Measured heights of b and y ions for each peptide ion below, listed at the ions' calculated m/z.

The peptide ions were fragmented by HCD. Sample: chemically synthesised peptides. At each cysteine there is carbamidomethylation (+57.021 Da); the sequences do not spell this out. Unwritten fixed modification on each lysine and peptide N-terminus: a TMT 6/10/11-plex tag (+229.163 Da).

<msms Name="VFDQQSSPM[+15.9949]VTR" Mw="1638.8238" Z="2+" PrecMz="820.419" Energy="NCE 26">
<Mz>329.2386 591.3340 1021.5152 1049.5044 1311.5997</Mz>
<h>42.8 100.0 28.6 42.8 14.3</h>
<label>"b1" "b3" "b7" "y9" "y11"</label>
</msms>

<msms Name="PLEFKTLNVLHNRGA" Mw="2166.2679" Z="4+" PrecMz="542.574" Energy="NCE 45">
<Mz>277.6433 303.1775 417.2205 440.3070 537.3416 554.2794 569.3496 587.8654 644.4075 667.3634 701.4290 716.4180 766.4318 880.4748</Mz>
<h>33.0 9.0 40.0 43.0 91.0 100.0 58.0 64.0 22.0 50.0 69.0 6.0 14.0 15.0</h>
<label>"y5++" "y3" "y4" "b2" "b5++" "y5" "b3" "b6++" "b7++" "y6" "b8++" "b4" "y7" "y8"</label>
</msms>

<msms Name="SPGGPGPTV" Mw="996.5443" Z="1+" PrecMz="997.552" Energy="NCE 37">
<Mz>219.1339 316.1867 317.2022 373.2082 414.2550 470.2609 471.2765 527.2824 528.2979 584.3038 625.3507 681.3566 682.3721 779.4249 880.4726</Mz>
<h>8.0 47.0 100.0 12.0 3.0 74.0 35.0 28.0 71.0 6.0 6.0 63.0 27.0 3.0 6.0</h>
<label>"y2" "y3" "b1" "y4" "b2" "y5" "b3" "y6" "b4" "y7" "b5" "y8" "b6" "b7" "b8"</label>
</msms>

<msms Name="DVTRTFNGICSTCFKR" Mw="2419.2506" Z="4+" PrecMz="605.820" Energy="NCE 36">
<Mz>175.1190 345.1971 351.2108 444.2656 514.2814 545.3132 560.8011 594.2968 617.3431 650.8388 679.3495 692.6942 697.3584 736.3710 740.8745 749.3869 809.9052 860.4290</Mz>
<h>100.0 37.5 25.0 25.0 12.5 25.0 62.5 87.5 50.0 12.5 50.0 50.0 25.0 37.5 12.5 50.0 25.0 12.5</h>
<label>"y1" "b1" "b4++" "b2" "y6++" "b3" "b8++" "y7++" "b9++" "y8++" "y9++" "y15+++" "b10++" "y10++" "b11++" "b15+++" "y11++" "y12++"</label>
</msms>

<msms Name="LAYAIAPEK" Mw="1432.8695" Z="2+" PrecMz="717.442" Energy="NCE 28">
<Mz>343.2543 376.2757 414.2914 577.3547 602.3711 648.3918 673.4082 761.4759 786.4922 832.5130 857.5294 1020.5927 1058.6084 1091.6299</Mz>
<h>41.0 23.0 38.0 41.0 100.0 48.0 69.0 48.0 29.0 66.0 32.0 25.0 10.0 26.0</h>
<label>"b1" "y1" "b2" "b3" "y3" "b4" "y4" "b5" "y5" "b6" "y6" "y7" "b8" "y8"</label>
</msms>

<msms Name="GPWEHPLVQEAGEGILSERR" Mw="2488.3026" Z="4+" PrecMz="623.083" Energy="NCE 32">
<Mz>166.1137 175.1190 415.7458 418.7163 467.2426 523.7847 544.2964 551.9688 570.3237 573.3189 597.6551 608.8177 637.3481 672.8469 699.3663 701.8694 722.3812 778.9232 827.4496 836.4252</Mz>
<h>18.8 6.2 12.5 75.0 12.5 18.8 18.8 68.8 12.5 12.5 6.2 18.8 6.2 37.5 68.8 6.2 62.5 25.0 100.0 37.5</h>
<label>"y2++" "y1" "y7++" "b5++" "b6++" "b7++" "y10++" "y15+++" "b3" "b8++" "y16+++" "y11++" "b9++" "y12++" "b4" "b10++" "y13++" "y14++" "y15++" "b5"</label>
</msms>

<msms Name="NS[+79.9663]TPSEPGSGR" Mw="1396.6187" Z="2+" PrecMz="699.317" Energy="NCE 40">
<Mz>175.1190 232.1404 319.1725 344.2131 376.1939 473.2467 511.2115 602.2892 612.2592 689.3213 786.3741 887.4218 925.3865</Mz>
<h>19.0 12.0 2.0 34.0 2.0 100.0 3.0 3.0 2.0 2.0 30.0 15.0 4.0</h>
<label>"y1" "y2" "y3" "b1" "y4" "y5" "b2" "y6" "b3" "y7" "y8" "y9" "b6"</label>
</msms>